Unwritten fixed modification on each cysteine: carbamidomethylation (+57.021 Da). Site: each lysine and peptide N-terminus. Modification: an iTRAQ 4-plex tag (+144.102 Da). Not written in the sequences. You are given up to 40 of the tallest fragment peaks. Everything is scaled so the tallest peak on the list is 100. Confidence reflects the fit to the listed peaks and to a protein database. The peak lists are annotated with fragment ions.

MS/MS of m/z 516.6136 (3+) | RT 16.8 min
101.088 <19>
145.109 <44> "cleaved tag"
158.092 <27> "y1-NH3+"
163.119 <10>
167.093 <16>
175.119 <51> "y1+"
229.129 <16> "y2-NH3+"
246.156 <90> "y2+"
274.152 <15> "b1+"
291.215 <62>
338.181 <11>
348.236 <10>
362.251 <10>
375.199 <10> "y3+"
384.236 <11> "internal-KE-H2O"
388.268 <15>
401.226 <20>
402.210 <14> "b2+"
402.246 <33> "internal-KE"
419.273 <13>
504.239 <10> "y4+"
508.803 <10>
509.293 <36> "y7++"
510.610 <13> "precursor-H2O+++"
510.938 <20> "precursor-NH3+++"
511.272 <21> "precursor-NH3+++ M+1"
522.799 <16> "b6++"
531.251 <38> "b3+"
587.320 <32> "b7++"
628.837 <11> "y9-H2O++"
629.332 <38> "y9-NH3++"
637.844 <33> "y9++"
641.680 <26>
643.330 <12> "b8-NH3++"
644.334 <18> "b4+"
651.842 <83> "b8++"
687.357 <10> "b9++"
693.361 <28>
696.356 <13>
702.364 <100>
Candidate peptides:
1) EQELQKEEAR | almost certain
Calculated mass: 1546.8195 Da | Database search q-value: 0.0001 | Protein match: Spectrin alpha chain, erythrocytic 1 (SPTA1, P02549) | Position in protein: 2142-2151 | Taxon: Homo sapiens

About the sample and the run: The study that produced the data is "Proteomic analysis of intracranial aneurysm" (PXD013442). Organism(s): Homo sapiens. The proteins were cleaved with trypsin. MS2 spectra: HCD, acquired on LTQ Orbitrap.